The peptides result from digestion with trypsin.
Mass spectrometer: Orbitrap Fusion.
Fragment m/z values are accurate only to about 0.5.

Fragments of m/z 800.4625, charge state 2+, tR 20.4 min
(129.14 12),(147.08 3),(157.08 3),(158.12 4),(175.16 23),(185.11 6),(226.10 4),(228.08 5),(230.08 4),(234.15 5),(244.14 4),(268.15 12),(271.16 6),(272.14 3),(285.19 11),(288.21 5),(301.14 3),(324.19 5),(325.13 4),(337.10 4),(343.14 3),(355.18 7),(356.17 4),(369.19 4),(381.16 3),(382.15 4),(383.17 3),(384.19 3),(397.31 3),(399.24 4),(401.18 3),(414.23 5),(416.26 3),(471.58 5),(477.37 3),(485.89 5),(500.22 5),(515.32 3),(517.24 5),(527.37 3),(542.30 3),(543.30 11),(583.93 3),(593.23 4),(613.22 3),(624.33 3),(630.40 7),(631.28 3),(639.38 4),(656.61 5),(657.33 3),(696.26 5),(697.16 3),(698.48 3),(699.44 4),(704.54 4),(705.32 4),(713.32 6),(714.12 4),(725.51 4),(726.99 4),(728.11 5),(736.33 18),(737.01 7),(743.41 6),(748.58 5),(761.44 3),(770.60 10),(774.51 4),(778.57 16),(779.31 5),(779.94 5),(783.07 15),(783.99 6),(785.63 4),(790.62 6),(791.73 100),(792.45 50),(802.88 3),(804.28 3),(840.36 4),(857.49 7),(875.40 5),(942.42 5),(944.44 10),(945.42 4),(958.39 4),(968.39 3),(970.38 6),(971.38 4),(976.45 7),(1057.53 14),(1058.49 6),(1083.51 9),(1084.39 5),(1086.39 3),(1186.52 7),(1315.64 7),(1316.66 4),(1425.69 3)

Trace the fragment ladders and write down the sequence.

The precursor at m/z 800.4625, charge 2+, has a neutral mass of 1598.910 Da.

With water plus a proton (19.018) as the starting point, the y ladder from the C-terminus reads:
y1 175.16: +156.14 = R
y2 288.21: +113.05 = L/I
y3 416.26: +128.05 = K/Q
y4 517.24: +100.98 = T
y5 630.40: +113.16 = L/I
y(n) 944.44: +314.04 = possibly K/Q + W (order not shown)
y(n) 1057.53: +113.09 = L/I
y(n) 1315.64: +258.11 = a gap consistent with E + E
Remainder from the last y ion to MH+: 284.28 = possibly F + H, or H + M(+15.99), or K/Q + R (order not shown)

Series: b; read from: N-terminus; start: a proton (1.007):
b2 285.19: +284.18 = possibly F + H, or H + M(+15.99), or K/Q + R (order not shown)
b3 414.23: +129.04 = E
b4 543.30: +129.07 = E
b(n) 970.38: +427.08 = a gap that this step does not resolve
b(n) 1083.51: +113.13 = L/I
b(n) 1425.69: +342.18 = possibly R + W (order not shown)
The last b ion falls 156.22 short of MH+ minus water, which corresponds to R

So far the sequence reads [284.18 Da]EEL[314.04 Da]LT(K/Q)LR, with masses in place of the unread parts. Mass does not tell L from I, so L stands for either.

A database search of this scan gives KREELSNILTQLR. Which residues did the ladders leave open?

284.18 Da is KR, whose residues add up to 284.196.
314.04 Da is SNI, whose residues add up to 314.159.
Its calculated mass is 1598.910 Da, and the precursor gives 1598.910.

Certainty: 0.99
Peak assignments: y1-H2O (157.08) | y1-NH3 (158.12) | y1 (175.16) | b2-NH3 (268.15) | y2-NH3 (271.16) | b2 (285.19) | y2 (288.21) | b3-NH3 (397.31) | y3-NH3 (399.24) | b3 (414.23) | y3 (416.26) | y4-NH3 (500.22) | a4 (515.32) | y4 (517.24) | b4 (543.30) | y5 (630.40) | y5 M+1 (631.28) | b5-NH3 (639.38) | y12^2 (736.33) | parent-H2O^2 (791.73) | y8 (944.44) | y8 M+1 (945.42) | b8 (970.38) | b8 M+1 (971.38) | y9 (1057.53) | y9 M+1 (1058.49) | b9 (1083.51) | b9 M+1 (1084.39) | y11 (1315.64) | y11 M+1 (1316.66) | b12 (1425.69)